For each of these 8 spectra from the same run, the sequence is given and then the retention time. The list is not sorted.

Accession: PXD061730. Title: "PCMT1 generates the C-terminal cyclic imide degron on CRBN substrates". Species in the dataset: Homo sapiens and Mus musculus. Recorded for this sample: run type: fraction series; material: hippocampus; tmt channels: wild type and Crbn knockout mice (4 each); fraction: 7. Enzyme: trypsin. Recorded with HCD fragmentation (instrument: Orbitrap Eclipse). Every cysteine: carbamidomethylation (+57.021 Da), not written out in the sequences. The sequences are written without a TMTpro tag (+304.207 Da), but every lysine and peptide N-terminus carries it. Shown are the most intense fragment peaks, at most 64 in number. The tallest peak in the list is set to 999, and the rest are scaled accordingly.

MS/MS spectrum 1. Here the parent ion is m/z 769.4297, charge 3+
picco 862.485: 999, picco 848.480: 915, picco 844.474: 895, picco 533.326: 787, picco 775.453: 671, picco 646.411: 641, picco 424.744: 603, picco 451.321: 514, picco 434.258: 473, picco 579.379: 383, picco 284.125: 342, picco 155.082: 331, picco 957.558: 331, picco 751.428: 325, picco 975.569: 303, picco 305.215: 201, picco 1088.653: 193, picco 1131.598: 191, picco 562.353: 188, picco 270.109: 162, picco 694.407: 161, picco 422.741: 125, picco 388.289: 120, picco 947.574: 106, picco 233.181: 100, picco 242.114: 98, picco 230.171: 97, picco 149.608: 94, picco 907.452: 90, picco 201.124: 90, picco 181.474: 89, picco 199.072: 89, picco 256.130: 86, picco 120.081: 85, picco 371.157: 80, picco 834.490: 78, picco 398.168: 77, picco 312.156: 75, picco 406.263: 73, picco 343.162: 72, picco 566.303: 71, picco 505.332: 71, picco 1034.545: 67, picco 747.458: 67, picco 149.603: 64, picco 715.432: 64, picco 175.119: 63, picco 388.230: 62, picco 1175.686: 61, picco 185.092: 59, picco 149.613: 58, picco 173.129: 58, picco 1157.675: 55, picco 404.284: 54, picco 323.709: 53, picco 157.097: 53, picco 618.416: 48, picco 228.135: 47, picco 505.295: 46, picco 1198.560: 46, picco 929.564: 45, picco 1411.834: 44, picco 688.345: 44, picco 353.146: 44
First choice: EVLESILSPGEPGDQK, secure, 99%
Peak identities:
picco 862.485: 999 b5, picco 848.480: 915 y5, picco 844.474: 895 b5-H2O, picco 533.326: 787 b2, picco 775.453: 671 b4, picco 646.411: 641 b3, picco 424.744: 603 y5++, picco 451.321: 514 y1, picco 434.258: 473 b1, picco 579.379: 383 y2, picco 284.125: 342 internal PGE, picco 155.082: 331 internal PG, picco 957.558: 331 b6-H2O, picco 751.428: 325 y4, picco 975.569: 303 b6, picco 305.215: 201 cleaved tag, picco 1088.653: 193 b7, picco 1131.598: 191 y8, picco 562.353: 188 y2-NH3, picco 270.109: 162 internal PGD, picco 694.407: 161 y3, picco 422.741: 125 none, picco 388.289: 120 none, picco 947.574: 106 a6, picco 233.181: 100 none, picco 242.114: 98 internal SPG, picco 230.171: 97 none, picco 149.608: 94 none, picco 907.452: 90 none, picco 201.124: 90 internal SI, picco 181.474: 89 none, picco 199.072: 89 none, picco 256.130: 86 none, picco 120.081: 85 none, picco 371.157: 80 internal SPGE, picco 834.490: 78 a5, picco 398.168: 77 internal PGDQ, picco 312.156: 75 none, picco 406.263: 73 a1, picco 343.162: 72 none, picco 566.303: 71 y8++, picco 505.332: 71 a2, picco 1034.545: 67 y7, picco 747.458: 67 a4, picco 149.603: 64 none, picco 715.432: 64 none, picco 175.119: 63 none, picco 388.230: 62 none, picco 1175.686: 61 b8, picco 185.092: 59 internal SP, picco 149.613: 58 none, picco 173.129: 58 internal SI-CO, picco 1157.675: 55 b8-H2O, picco 404.284: 54 none, picco 323.709: 53 none, picco 157.097: 53 internal SP-CO, picco 618.416: 48 a3, picco 228.135: 47 none, picco 505.295: 46 none, picco 1198.560: 46 none, picco 929.564: 45 none, picco 1411.834: 44 none, picco 688.345: 44 none, picco 353.146: 44 none
Eluted at 132.3 min

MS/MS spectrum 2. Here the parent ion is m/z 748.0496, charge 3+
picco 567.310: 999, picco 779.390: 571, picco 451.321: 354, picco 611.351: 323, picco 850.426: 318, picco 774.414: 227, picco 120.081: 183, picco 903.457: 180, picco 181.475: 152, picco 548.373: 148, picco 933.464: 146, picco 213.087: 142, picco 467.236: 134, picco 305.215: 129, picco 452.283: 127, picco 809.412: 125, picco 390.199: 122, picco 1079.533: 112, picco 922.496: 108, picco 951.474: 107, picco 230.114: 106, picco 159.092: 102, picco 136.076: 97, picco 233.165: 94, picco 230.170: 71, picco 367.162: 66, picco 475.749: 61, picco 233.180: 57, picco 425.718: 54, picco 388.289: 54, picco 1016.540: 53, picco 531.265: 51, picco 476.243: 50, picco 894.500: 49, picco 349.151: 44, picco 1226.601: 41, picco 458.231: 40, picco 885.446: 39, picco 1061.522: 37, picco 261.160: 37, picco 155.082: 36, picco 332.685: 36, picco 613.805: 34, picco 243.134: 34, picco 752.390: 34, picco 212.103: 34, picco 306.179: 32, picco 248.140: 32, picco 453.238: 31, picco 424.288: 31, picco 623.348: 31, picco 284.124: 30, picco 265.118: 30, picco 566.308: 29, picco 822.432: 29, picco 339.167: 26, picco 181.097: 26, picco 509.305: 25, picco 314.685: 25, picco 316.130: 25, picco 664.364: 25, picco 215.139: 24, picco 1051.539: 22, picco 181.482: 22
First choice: FDPDATQFIEYCK, secure, 99%
Peak identities:
picco 567.310: 999 b2, picco 779.390: 571 b4, picco 451.321: 354 y1, picco 611.351: 323 y2, picco 850.426: 318 b5, picco 774.414: 227 y3, picco 120.081: 183 imm(F), picco 903.457: 180 y4, picco 181.475: 152 none, picco 548.373: 148 none, picco 933.464: 146 b6-H2O, picco 213.087: 142 internal DP, picco 467.236: 134 none, picco 305.215: 129 cleaved tag, picco 452.283: 127 b1, picco 809.412: 125 none, picco 390.199: 122 internal FIE, picco 1079.533: 112 b7, picco 922.496: 108 none, picco 951.474: 107 b6, picco 230.114: 106 internal TQ, picco 159.092: 102 none, picco 136.076: 97 imm(Y), picco 233.165: 94 internal FI-CO, picco 230.170: 71 none, picco 367.162: 66 none, picco 475.749: 61 none, picco 233.180: 57 none, picco 425.718: 54 none, picco 388.289: 54 none, picco 1016.540: 53 y5, picco 531.265: 51 none, picco 476.243: 50 none, picco 894.500: 49 none, picco 349.151: 44 none, picco 1226.601: 41 b8, picco 458.231: 40 none, picco 885.446: 39 y4-H2O, picco 1061.522: 37 b7-H2O, picco 261.160: 37 internal FI, picco 155.082: 36 none, picco 332.685: 36 none, picco 613.805: 34 none, picco 243.134: 34 internal IE, picco 752.390: 34 none, picco 212.103: 34 internal TQ-H2O, picco 306.179: 32 y2++, picco 248.140: 32 none, picco 453.238: 31 none, picco 424.288: 31 a1, picco 623.348: 31 none, picco 284.124: 30 internal PDA, picco 265.118: 30 none, picco 566.308: 29 none, picco 822.432: 29 a5, picco 339.167: 26 none, picco 181.097: 26 none, picco 509.305: 25 none, picco 314.685: 25 none, picco 316.130: 25 none, picco 664.364: 25 b3, picco 215.139: 24 internal IE-CO, picco 1051.539: 22 a7, picco 181.482: 22 none
Eluted at 127.6 min

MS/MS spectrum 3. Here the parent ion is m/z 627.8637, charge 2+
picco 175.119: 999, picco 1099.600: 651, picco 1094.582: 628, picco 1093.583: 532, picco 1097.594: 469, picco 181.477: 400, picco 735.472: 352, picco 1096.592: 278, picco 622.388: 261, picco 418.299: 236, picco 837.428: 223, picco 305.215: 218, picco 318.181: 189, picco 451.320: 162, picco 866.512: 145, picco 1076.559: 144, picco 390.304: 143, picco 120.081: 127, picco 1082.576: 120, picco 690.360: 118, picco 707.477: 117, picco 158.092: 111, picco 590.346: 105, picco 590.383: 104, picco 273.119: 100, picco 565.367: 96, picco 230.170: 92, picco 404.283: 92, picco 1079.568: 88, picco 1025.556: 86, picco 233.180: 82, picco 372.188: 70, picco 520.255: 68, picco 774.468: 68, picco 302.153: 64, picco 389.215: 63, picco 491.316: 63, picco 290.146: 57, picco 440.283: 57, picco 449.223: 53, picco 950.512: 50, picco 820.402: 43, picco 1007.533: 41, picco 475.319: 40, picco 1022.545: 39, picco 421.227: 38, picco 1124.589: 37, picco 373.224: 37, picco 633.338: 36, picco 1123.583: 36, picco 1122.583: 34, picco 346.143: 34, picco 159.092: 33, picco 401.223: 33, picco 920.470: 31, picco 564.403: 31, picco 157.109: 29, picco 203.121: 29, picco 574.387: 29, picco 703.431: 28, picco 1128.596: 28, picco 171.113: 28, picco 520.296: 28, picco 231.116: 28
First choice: IFGLMVDR, secure, 99%
Peak identities:
picco 175.119: 999 y1, picco 1099.600: 651 none, picco 1094.582: 628 none, picco 1093.583: 532 none, picco 1097.594: 469 none, picco 181.477: 400 none, picco 735.472: 352 b4, picco 1096.592: 278 none, picco 622.388: 261 b3, picco 418.299: 236 b1, picco 837.428: 223 y7, picco 305.215: 218 cleaved tag, picco 318.181: 189 internal FGL, picco 451.320: 162 none, picco 866.512: 145 b5, picco 1076.559: 144 none, picco 390.304: 143 a1, picco 120.081: 127 imm(F), picco 1082.576: 120 none, picco 690.360: 118 y6, picco 707.477: 117 a4, picco 158.092: 111 y1-NH3, picco 590.346: 105 none, picco 590.383: 104 none, picco 273.119: 100 y2-NH3, picco 565.367: 96 b2, picco 230.170: 92 none, picco 404.283: 92 none, picco 1079.568: 88 none, picco 1025.556: 86 none, picco 233.180: 82 none, picco 372.188: 70 y3-NH3, picco 520.255: 68 y4, picco 774.468: 68 none, picco 302.153: 64 internal GLM, picco 389.215: 63 y3, picco 491.316: 63 none, picco 290.146: 57 y2, picco 440.283: 57 none, picco 449.223: 53 internal FGLM, picco 950.512: 50 none, picco 820.402: 43 y7-NH3, picco 1007.533: 41 none, picco 475.319: 40 none, picco 1022.545: 39 none, picco 421.227: 38 none, picco 1124.589: 37 none, picco 373.224: 37 none, picco 633.338: 36 y5, picco 1123.583: 36 none, picco 1122.583: 34 none, picco 346.143: 34 internal MVD, picco 159.092: 33 none, picco 401.223: 33 internal GLMV, picco 920.470: 31 none, picco 564.403: 31 none, picco 157.109: 29 y1-H2O, picco 203.121: 29 none, picco 574.387: 29 none, picco 703.431: 28 none, picco 1128.596: 28 none, picco 171.113: 28 none, picco 520.296: 28 none, picco 231.116: 28 none
Eluted at 131.0 min

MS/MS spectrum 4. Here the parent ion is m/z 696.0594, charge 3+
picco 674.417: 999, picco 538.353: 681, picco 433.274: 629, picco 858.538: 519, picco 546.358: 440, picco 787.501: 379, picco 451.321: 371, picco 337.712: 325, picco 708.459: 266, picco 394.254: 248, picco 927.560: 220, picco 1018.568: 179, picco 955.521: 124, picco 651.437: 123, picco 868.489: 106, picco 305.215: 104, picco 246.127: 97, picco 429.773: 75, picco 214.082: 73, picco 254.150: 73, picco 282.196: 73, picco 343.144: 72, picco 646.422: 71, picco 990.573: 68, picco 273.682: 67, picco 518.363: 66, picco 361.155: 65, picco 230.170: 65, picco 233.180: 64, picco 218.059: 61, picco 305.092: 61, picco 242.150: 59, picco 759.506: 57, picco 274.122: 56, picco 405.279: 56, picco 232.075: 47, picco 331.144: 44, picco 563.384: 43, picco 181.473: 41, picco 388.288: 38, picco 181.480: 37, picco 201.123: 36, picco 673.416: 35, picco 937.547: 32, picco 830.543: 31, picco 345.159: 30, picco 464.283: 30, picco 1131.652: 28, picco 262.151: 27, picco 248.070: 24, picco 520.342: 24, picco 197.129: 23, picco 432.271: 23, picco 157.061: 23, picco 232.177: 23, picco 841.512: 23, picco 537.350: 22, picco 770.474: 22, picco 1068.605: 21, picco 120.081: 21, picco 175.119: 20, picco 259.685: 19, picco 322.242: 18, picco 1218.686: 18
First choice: QIQLACLSCGLSK, secure, 99%
Peak identities:
picco 674.417: 999 b3, picco 538.353: 681 y2, picco 433.274: 629 b1, picco 858.538: 519 b5, picco 546.358: 440 b2, picco 787.501: 379 b4, picco 451.321: 371 y1, picco 337.712: 325 none, picco 708.459: 266 y4, picco 394.254: 248 none, picco 927.560: 220 none, picco 1018.568: 179 b6, picco 955.521: 124 y6, picco 651.437: 123 y3, picco 868.489: 106 y5, picco 305.215: 104 cleaved tag, picco 246.127: 97 internal CL-CO, picco 429.773: 75 none, picco 214.082: 73 none, picco 254.150: 73 none, picco 282.196: 73 none, picco 343.144: 72 internal CLS-H2O, picco 646.422: 71 a3, picco 990.573: 68 a6, picco 273.682: 67 none, picco 518.363: 66 a2, picco 361.155: 65 internal CLS, picco 230.170: 65 none, picco 233.180: 64 none, picco 218.059: 61 internal CG, picco 305.092: 61 internal SCG, picco 242.150: 59 internal IQ, picco 759.506: 57 a4, picco 274.122: 56 internal CL, picco 405.279: 56 a1, picco 232.075: 47 internal AC, picco 331.144: 44 internal CGL, picco 563.384: 43 none, picco 181.473: 41 none, picco 388.288: 38 none, picco 181.480: 37 none, picco 201.123: 36 internal LS, picco 673.416: 35 none, picco 937.547: 32 none, picco 830.543: 31 a5, picco 345.159: 30 internal LAC, picco 464.283: 30 none, picco 1131.652: 28 b7, picco 262.151: 27 none, picco 248.070: 24 internal SC, picco 520.342: 24 y2-H2O, picco 197.129: 23 none, picco 432.271: 23 none, picco 157.061: 23 none, picco 232.177: 23 none, picco 841.512: 23 b5-NH3, picco 537.350: 22 none, picco 770.474: 22 b4-NH3, picco 1068.605: 21 y7, picco 120.081: 21 none, picco 175.119: 20 none, picco 259.685: 19 none, picco 322.242: 18 none, picco 1218.686: 18 b8
Eluted at 123.9 min

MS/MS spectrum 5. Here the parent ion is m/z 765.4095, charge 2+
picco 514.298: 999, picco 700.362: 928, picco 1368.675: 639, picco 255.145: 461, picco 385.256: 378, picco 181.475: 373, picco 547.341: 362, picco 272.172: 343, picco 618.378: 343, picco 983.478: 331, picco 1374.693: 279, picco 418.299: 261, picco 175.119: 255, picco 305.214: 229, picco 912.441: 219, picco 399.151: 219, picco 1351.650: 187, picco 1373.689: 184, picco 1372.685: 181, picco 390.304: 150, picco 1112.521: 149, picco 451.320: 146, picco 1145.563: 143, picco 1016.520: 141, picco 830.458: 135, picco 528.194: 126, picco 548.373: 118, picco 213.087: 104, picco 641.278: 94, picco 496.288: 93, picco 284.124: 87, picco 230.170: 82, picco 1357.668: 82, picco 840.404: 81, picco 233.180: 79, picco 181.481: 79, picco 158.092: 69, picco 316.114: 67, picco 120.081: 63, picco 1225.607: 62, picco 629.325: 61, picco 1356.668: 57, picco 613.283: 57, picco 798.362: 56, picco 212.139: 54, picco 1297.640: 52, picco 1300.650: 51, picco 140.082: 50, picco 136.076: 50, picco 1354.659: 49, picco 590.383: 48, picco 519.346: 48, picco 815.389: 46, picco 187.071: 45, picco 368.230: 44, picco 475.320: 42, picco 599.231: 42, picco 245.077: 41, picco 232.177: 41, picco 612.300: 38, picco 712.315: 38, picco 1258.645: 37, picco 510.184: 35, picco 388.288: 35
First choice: LEAPDADELPR, secure, 99%
Peak identities:
picco 514.298: 999 y4, picco 700.362: 928 y6, picco 1368.675: 639 none, picco 255.145: 461 y2-NH3, picco 385.256: 378 y3, picco 181.475: 373 none, picco 547.341: 362 b2, picco 272.172: 343 y2, picco 618.378: 343 b3, picco 983.478: 331 y9, picco 1374.693: 279 none, picco 418.299: 261 b1, picco 175.119: 255 y1, picco 305.214: 229 cleaved tag, picco 912.441: 219 y8, picco 399.151: 219 internal PDAD, picco 1351.650: 187 none, picco 1373.689: 184 none, picco 1372.685: 181 none, picco 390.304: 150 a1, picco 1112.521: 149 y10, picco 451.320: 146 none, picco 1145.563: 143 b8, picco 1016.520: 141 b7, picco 830.458: 135 b5, picco 528.194: 126 internal PDADE, picco 548.373: 118 none, picco 213.087: 104 internal PD, picco 641.278: 94 internal PDADEL, picco 496.288: 93 y4-H2O, picco 284.124: 87 internal APD, picco 230.170: 82 none, picco 1357.668: 82 none, picco 840.404: 81 none, picco 233.180: 79 none, picco 181.481: 79 none, picco 158.092: 69 y1-NH3, picco 316.114: 67 internal ADE, picco 120.081: 63 none, picco 1225.607: 62 none, picco 629.325: 61 y5, picco 1356.668: 57 none, picco 613.283: 57 none, picco 798.362: 56 y7-NH3, picco 212.139: 54 none, picco 1297.640: 52 none, picco 1300.650: 51 none, picco 140.082: 50 none, picco 136.076: 50 none, picco 1354.659: 49 none, picco 590.383: 48 a3, picco 519.346: 48 a2, picco 815.389: 46 y7, picco 187.071: 45 internal DA, picco 368.230: 44 y3-NH3, picco 475.320: 42 none, picco 599.231: 42 none, picco 245.077: 41 internal DE, picco 232.177: 41 none, picco 612.300: 38 y5-NH3, picco 712.315: 38 none, picco 1258.645: 37 b9, picco 510.184: 35 none, picco 388.288: 35 none
Eluted at 97.5 min

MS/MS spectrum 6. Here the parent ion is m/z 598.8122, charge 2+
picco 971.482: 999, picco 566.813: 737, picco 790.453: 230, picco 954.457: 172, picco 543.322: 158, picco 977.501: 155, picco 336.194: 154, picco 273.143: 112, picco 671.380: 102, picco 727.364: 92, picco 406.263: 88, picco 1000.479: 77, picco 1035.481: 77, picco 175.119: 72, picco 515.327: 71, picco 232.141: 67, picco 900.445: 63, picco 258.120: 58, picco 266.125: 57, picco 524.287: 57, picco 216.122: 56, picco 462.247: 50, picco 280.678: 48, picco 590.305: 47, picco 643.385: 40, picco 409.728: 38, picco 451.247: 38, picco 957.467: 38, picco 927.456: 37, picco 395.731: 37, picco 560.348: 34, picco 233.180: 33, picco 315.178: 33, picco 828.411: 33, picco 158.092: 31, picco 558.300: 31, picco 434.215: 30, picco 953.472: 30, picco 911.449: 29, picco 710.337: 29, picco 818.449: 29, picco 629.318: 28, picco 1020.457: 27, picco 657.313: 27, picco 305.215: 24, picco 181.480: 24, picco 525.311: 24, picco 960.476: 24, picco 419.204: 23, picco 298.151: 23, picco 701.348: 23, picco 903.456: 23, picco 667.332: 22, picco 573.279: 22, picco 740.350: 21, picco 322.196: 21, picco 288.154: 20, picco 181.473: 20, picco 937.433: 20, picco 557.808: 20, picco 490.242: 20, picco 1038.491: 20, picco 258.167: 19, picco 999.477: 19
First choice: THQFM(ox)GR, secure, 99%
Peak identities:
picco 971.482: 999 none, picco 566.813: 737 p-CH4SO++, picco 790.453: 230 a4, picco 954.457: 172 none, picco 543.322: 158 b2, picco 977.501: 155 none, picco 336.194: 154 none, picco 273.143: 112 none, picco 671.380: 102 b3, picco 727.364: 92 y6-CH4SO, picco 406.263: 88 b1, picco 1000.479: 77 none, picco 1035.481: 77 none, picco 175.119: 72 y1, picco 515.327: 71 a2, picco 232.141: 67 y2, picco 900.445: 63 none, picco 258.120: 58 none, picco 266.125: 57 none, picco 524.287: 57 none, picco 216.122: 56 none, picco 462.247: 50 y4-CH4SO, picco 280.678: 48 none, picco 590.305: 47 p-NH3++, picco 643.385: 40 a3, picco 409.728: 38 b4++, picco 451.247: 38 none, picco 957.467: 38 none, picco 927.456: 37 none, picco 395.731: 37 none, picco 560.348: 34 none, picco 233.180: 33 none, picco 315.178: 33 y3-CH4SO, picco 828.411: 33 none, picco 158.092: 31 y1-NH3, picco 558.300: 31 none, picco 434.215: 30 none, picco 953.472: 30 none, picco 911.449: 29 none, picco 710.337: 29 none, picco 818.449: 29 b4, picco 629.318: 28 none, picco 1020.457: 27 none, picco 657.313: 27 none, picco 305.215: 24 cleaved tag, picco 181.480: 24 none, picco 525.311: 24 b2-H2O, picco 960.476: 24 none, picco 419.204: 23 none, picco 298.151: 23 none, picco 701.348: 23 none, picco 903.456: 23 none, picco 667.332: 22 none, picco 573.279: 22 none, picco 740.350: 21 none, picco 322.196: 21 none, picco 288.154: 20 none, picco 181.473: 20 none, picco 937.433: 20 none, picco 557.808: 20 none, picco 490.242: 20 none, picco 1038.491: 20 none, picco 258.167: 19 none, picco 999.477: 19 none
Eluted at 39.3 min

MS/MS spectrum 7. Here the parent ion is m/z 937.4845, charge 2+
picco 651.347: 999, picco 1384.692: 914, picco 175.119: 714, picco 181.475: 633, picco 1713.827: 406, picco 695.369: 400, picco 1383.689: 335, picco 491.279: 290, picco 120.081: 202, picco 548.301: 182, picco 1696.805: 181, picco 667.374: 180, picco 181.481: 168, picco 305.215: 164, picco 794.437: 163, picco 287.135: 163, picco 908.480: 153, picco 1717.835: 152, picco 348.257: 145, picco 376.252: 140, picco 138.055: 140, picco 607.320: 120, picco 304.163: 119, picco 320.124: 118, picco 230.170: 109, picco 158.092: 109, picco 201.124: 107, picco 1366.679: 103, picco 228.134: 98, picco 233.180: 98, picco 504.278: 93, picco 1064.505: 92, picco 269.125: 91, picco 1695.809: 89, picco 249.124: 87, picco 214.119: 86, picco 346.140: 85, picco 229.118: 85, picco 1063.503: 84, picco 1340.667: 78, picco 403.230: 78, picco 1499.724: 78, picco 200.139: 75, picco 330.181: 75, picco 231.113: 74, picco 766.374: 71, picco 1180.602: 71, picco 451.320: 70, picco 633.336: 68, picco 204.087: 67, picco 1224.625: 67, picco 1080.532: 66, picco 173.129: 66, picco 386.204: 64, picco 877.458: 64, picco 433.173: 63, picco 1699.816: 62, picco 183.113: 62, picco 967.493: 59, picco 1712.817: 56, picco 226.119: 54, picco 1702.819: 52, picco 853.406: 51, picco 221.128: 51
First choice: ADGFVNLSDFTVER, secure, 99%
Peak identities:
picco 651.347: 999 y5, picco 1384.692: 914 none, picco 175.119: 714 y1, picco 181.475: 633 none, picco 1713.827: 406 none, picco 695.369: 400 b4, picco 1383.689: 335 y12, picco 491.279: 290 b2, picco 120.081: 202 imm(F), picco 548.301: 182 b3, picco 1696.805: 181 none, picco 667.374: 180 a4, picco 181.481: 168 none, picco 305.215: 164 cleaved tag, picco 794.437: 163 b5, picco 287.135: 163 y2-NH3, picco 908.480: 153 b6, picco 1717.835: 152 none, picco 348.257: 145 a1, picco 376.252: 140 b1, picco 138.055: 140 none, picco 607.320: 120 none, picco 304.163: 119 y2, picco 320.124: 118 internal DGF, picco 230.170: 109 none, picco 158.092: 109 y1-NH3, picco 201.124: 107 internal LS, picco 1366.679: 103 none, picco 228.134: 98 internal NL, picco 233.180: 98 none, picco 504.278: 93 y4, picco 1064.505: 92 y9-NH3 M+1, picco 269.125: 91 none, picco 1695.809: 89 none, picco 249.124: 87 internal FT, picco 214.119: 86 internal VN, picco 346.140: 85 none, picco 229.118: 85 internal VE, picco 1063.503: 84 y9-NH3, picco 1340.667: 78 none, picco 403.230: 78 y3, picco 1499.724: 78 none, picco 200.139: 75 internal NL-CO, picco 330.181: 75 none, picco 231.113: 74 internal FT-H2O, picco 766.374: 71 y6, picco 1180.602: 71 none, picco 451.320: 70 none, picco 633.336: 68 y5-H2O, picco 204.087: 67 none, picco 1224.625: 67 none, picco 1080.532: 66 y9, picco 173.129: 66 internal LS-CO, picco 386.204: 64 y3-NH3, picco 877.458: 64 none, picco 433.173: 63 none, picco 1699.816: 62 none, picco 183.113: 62 internal LS-H2O, picco 967.493: 59 none, picco 1712.817: 56 none, picco 226.119: 54 none, picco 1702.819: 52 none, picco 853.406: 51 y7, picco 221.128: 51 internal FT-CO
Eluted at 130.2 min

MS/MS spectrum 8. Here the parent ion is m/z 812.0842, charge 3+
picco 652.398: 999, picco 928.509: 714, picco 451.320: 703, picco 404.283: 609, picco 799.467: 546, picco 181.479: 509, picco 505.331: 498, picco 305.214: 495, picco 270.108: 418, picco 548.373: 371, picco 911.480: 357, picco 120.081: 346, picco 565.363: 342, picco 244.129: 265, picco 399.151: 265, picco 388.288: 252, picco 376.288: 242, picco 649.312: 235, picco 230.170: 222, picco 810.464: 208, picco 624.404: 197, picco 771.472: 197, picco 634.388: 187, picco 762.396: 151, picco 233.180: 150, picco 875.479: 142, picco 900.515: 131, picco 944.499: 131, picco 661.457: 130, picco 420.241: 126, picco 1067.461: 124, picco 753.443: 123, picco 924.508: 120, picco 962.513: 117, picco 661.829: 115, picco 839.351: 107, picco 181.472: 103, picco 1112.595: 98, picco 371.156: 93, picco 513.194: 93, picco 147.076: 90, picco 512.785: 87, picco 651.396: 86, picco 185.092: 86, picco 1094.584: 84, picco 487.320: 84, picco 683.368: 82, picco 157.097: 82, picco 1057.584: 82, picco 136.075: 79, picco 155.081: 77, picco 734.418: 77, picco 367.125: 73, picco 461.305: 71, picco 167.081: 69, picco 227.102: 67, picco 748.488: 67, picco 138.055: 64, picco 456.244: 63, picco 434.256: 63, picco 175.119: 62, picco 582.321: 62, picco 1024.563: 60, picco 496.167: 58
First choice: VTFFEPSPGDENGTSNK, secure, 99%
Peak identities:
picco 652.398: 999 b3, picco 928.509: 714 b5, picco 451.320: 703 y1, picco 404.283: 609 b1, picco 799.467: 546 b4, picco 181.479: 509 none, picco 505.331: 498 b2, picco 305.214: 495 cleaved tag, picco 270.108: 418 internal PGD, picco 548.373: 371 none, picco 911.480: 357 none, picco 120.081: 346 imm(F), picco 565.363: 342 y2, picco 244.129: 265 none, picco 399.151: 265 internal PGDE, picco 388.288: 252 none, picco 376.288: 242 a1, picco 649.312: 235 none, picco 230.170: 222 none, picco 810.464: 208 y5, picco 624.404: 197 a3, picco 771.472: 197 a4, picco 634.388: 187 b3-H2O, picco 762.396: 151 none, picco 233.180: 150 none, picco 875.479: 142 none, picco 900.515: 131 a5, picco 944.499: 131 none, picco 661.457: 130 none, picco 420.241: 126 none, picco 1067.461: 124 none, picco 753.443: 123 y4, picco 924.508: 120 y6, picco 962.513: 117 none, picco 661.829: 115 y10++, picco 839.351: 107 none, picco 181.472: 103 none, picco 1112.595: 98 b7, picco 371.156: 93 none, picco 513.194: 93 internal PGDEN, picco 147.076: 90 none, picco 512.785: 87 none, picco 651.396: 86 none, picco 185.092: 86 internal PS, picco 1094.584: 84 b7-H2O, picco 487.320: 84 b2-H2O, picco 683.368: 82 none, picco 157.097: 82 internal PS-CO, picco 1057.584: 82 none, picco 136.075: 79 none, picco 155.081: 77 internal PG, picco 734.418: 77 none, picco 367.125: 73 none, picco 461.305: 71 none, picco 167.081: 69 internal PS-H2O, picco 227.102: 67 internal EP, picco 748.488: 67 none, picco 138.055: 64 none, picco 456.244: 63 none, picco 434.256: 63 none, picco 175.119: 62 none, picco 582.321: 62 none, picco 1024.563: 60 none, picco 496.167: 58 none
Eluted at 113.2 min